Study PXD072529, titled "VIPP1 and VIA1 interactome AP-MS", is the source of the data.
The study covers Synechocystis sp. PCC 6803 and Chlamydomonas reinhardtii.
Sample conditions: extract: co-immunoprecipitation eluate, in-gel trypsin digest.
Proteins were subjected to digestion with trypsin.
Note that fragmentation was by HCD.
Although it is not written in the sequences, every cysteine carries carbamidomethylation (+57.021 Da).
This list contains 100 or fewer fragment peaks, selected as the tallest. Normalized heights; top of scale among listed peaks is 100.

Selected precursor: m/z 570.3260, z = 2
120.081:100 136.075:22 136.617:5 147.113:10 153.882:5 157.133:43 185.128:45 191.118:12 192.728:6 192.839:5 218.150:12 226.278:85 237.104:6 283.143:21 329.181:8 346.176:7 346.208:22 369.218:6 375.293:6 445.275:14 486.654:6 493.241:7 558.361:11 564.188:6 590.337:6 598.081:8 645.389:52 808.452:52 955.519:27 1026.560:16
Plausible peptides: {"LAFYSLVQAK": 0.99}
PTMs: none | Error: -1.1 ppm | Explained intensity: 69% | Order not shown by the fragments: none
Peaks accounted for: 120.081 -> immonium F | 645.389 -> y6 | 808.452 -> y7 | 185.128 -> b2 | 157.133 -> a2 | 955.519 -> y8 | 136.075 -> immonium Y | 346.208 -> y3 | 1026.560 -> y9 | 445.275 -> y4 | 218.150 -> y2 | 558.361 -> y5 | 147.113 -> y1 | 329.181 -> y3-17